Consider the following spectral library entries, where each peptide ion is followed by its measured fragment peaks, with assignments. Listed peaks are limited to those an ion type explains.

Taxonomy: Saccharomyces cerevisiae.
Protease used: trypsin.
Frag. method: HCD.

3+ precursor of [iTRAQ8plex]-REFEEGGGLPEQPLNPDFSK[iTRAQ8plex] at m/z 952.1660
183.149 ; intensité 16 (int. LP-CO),
185.092 ; intensité 6 (int. PD-CO),
199.107 ; intensité 9 (int. PE-CO),
211.144 ; intensité 15 (int. LP),
213.087 ; intensité 13 (int. PD),
227.103 ; intensité 21 (int. PE),
305.215 ; intensité 10 (cleaved tag),
325.186 ; intensité 21 (int. PLN),
355.161 ; intensité 26 (int. PEQ),
356.159 ; intensité 5 (int. PEQ isotope),
451.320 ; intensité 29 (y1+),
538.352 ; intensité 24 (y2+),
573.330 ; intensité 7 (b2-NH3+),
583.792 ; intensité 30 (b8++),
640.333 ; intensité 24 (b9++),
685.421 ; intensité 34 (y3+),
688.860 ; intensité 10 (b10++),
753.381 ; intensité 23 (b11++),
800.447 ; intensité 16 (y4+),
817.412 ; intensité 18 (b12++),
838.470 ; intensité 7 (a4+),
866.468 ; intensité 12 (b4+),
897.500 ; intensité 53 (y5+),
995.506 ; intensité 9 (b5+),
1011.536 ; intensité 8 (y6+),
1149.549 ; intensité 9 (b8-NH3+),
1166.573 ; intensité 24 (b8+),
1221.677 ; intensité 6 (y8+),
1251.664 ; intensité 100 (a9+),
1262.633 ; intensité 13 (b9-NH3+),
1279.661 ; intensité 32 (b9+),
1477.764 ; intensité 16 (a11+),
1505.754 ; intensité 30 (b11+),
1605.820 ; intensité 23 (a12+),
1633.811 ; intensité 13 (b12+)
ID confidence: secure

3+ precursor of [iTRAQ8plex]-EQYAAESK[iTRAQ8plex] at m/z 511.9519
136.076 ; intensité 75 (immonium Y),
143.082 ; intensité 2 (int. AA),
173.092 ; intensité 6 (int. AE-CO),
201.087 ; intensité 4 (int. AE),
207.113 ; intensité 2 (int. YA-CO),
235.108 ; intensité 1 (int. YA),
269.680 ; intensité 2 (y2++),
305.215 ; intensité 13 (cleaved tag),
406.262 ; intensité 7 (a1+),
434.257 ; intensité 52 (b1+),
451.320 ; intensité 21 (y1+),
520.342 ; intensité 1 (y2-H2O+),
534.321 ; intensité 15 (a2+),
538.353 ; intensité 27 (y2+),
544.306 ; intensité 2 (b2-H2O+),
562.316 ; intensité 100 (b2+),
649.385 ; intensité 3 (y3-H2O+),
667.395 ; intensité 7 (y3+),
697.385 ; intensité 17 (a3+),
708.354 ; intensité 1 (b3-NH3+),
725.380 ; intensité 33 (b3+),
738.432 ; intensité 5 (y4+),
768.422 ; intensité 2 (a4+),
796.417 ; intensité 10 (b4+),
867.454 ; intensité 2 (b5+)
ID confidence: secure

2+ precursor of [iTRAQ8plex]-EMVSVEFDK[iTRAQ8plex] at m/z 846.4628
187.108 ; intensité 6 (int. VS),
305.214 ; intensité 48 (cleaved tag),
406.262 ; intensité 17 (a1+),
434.257 ; intensité 100 (b1+),
451.320 ; intensité 56 (y1+),
537.303 ; intensité 18 (a2+),
565.297 ; intensité 68 (b2+),
566.345 ; intensité 12 (y2+),
636.370 ; intensité 20 (a3+),
664.366 ; intensité 42 (b3+),
713.414 ; intensité 15 (y3+),
733.387 ; intensité 16 (b4-H2O+),
751.397 ; intensité 53 (b4+),
822.469 ; intensité 10 (a5+),
832.456 ; intensité 12 (b5-H2O+),
842.459 ; intensité 12 (y4+),
850.467 ; intensité 17 (b5+),
979.508 ; intensité 28 (b6+),
1028.558 ; intensité 11 (y6+),
1241.605 ; intensité 11 (b8+)
ID confidence: secure

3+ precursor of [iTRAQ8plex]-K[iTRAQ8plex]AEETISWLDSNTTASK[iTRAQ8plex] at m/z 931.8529
159.092 ; intensité 33 (immonium W),
246.124 ; intensité 13 (int. SW-CO),
274.119 ; intensité 23 (int. SW),
305.214 ; intensité 39 (cleaved tag),
451.320 ; intensité 49 (y1+),
469.303 ; intensité 10 (b3++),
520.342 ; intensité 10 (y2-H2O+),
533.823 ; intensité 37 (b4++),
538.352 ; intensité 95 (y2+),
575.343 ; intensité 23 (b5-H2O++),
584.347 ; intensité 100 (b5++),
609.389 ; intensité 53 (y3+),
631.883 ; intensité 8 (b6-H2O++),
640.889 ; intensité 54 (b6++),
675.400 ; intensité 64 (b7-H2O++),
684.405 ; intensité 78 (b7++),
710.437 ; intensité 62 (y4+),
737.517 ; intensité 24 (b1+),
777.446 ; intensité 12 (b8++),
811.485 ; intensité 30 (y5+),
812.477 ; intensité 10 (y5+ isotope),
891.500 ; intensité 11 (b10++),
937.596 ; intensité 14 (b3+),
994.558 ; intensité 11 (y7-H2O+),
1012.562 ; intensité 34 (y7+),
1066.638 ; intensité 20 (b4+),
1127.589 ; intensité 17 (y8+),
1167.685 ; intensité 22 (b5+),
1349.791 ; intensité 23 (b7-H2O+)
ID confidence: secure